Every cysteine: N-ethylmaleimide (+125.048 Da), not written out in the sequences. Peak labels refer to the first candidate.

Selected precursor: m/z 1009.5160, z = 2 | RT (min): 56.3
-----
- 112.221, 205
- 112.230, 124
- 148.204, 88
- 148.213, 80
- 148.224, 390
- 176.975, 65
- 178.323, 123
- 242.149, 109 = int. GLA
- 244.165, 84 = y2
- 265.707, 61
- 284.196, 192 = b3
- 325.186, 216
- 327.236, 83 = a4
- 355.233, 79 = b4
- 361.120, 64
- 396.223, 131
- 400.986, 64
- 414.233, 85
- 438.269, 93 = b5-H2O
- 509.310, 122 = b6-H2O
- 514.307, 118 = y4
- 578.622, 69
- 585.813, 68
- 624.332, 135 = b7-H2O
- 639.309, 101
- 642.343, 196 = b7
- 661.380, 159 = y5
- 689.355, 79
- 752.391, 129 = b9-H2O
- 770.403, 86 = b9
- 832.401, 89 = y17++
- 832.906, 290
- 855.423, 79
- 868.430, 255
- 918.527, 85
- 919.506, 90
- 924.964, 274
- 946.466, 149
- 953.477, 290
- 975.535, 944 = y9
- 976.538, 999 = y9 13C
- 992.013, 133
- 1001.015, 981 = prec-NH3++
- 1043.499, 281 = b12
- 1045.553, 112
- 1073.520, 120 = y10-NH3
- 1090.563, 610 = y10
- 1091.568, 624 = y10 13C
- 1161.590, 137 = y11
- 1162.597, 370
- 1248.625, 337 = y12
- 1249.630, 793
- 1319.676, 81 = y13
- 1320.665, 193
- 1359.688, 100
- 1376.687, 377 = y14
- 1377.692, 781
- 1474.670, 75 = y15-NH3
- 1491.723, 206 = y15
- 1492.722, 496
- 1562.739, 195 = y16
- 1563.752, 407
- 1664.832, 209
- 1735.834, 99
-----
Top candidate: IGLATADGASAN[Deamidated]GGSLFNRPK (99%)
Modified residues: deamidation on N12 | Elemental formula: C86H140N26O30 | Precursor mass error: -2.7 ppm | Matched intensity: 51% | From protein: Nuclear segregation protein Bfr1 (FGENESH: predicted gene_11.119, A0A0K3CM39) | Location: 350-370 | Taxon: Rhodotorula toruloides | Measured neutral mass: 2017.017 Da | Stretches of unproven order: I1-L3, G13-L16, N18-R19, P20-K21

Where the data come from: The study's record names Yarrowia lipolytica and Rhodotorula toruloides. Experimental condition: strain: IFO0880; material: cells; method: label-free data-dependent acquisition, Orbitrap Fusion Lumos. The peptides result from digestion with trypsin. Peptide fragmentation: HCD.